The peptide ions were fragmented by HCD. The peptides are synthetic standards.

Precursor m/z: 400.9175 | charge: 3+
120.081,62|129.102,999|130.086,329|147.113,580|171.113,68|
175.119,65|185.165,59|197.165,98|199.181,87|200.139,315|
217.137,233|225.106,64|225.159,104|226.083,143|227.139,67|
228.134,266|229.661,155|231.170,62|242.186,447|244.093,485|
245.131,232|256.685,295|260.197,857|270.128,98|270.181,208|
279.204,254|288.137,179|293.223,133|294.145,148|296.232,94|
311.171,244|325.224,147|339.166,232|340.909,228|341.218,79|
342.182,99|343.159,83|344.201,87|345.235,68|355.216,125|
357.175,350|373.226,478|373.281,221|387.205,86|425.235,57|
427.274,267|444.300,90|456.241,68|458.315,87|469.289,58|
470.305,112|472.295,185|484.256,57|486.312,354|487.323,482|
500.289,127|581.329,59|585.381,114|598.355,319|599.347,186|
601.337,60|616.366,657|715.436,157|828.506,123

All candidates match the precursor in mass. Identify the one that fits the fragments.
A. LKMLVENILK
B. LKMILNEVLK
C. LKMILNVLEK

Answer A: LKMLVENILK. The matched b and y ions number 10 for A, 7 for B and 6 for C.

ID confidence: confident
Peak identities:
129.10  y1-18
260.20  y2
616.37  y5
147.11  y1
244.09  internal EN
487.32  y4
373.23  b3
242.19  b2
486.31  b4
357.18  internal ENI
130.09  y1-17
598.36  y5-18
200.14  internal NI-28
228.13  internal NI
217.14  internal ML-28
245.13  internal ML
339.17  internal ENI-18
373.28  y3
472.30  internal KMLV
715.44  y6
226.08  internal EN-18
355.22  b3-18
585.38  b5
225.16  b2-17
458.32  a4
344.20  internal MLV
343.16  internal VEN
341.22  internal NIL
345.24  a3
469.29  b4-17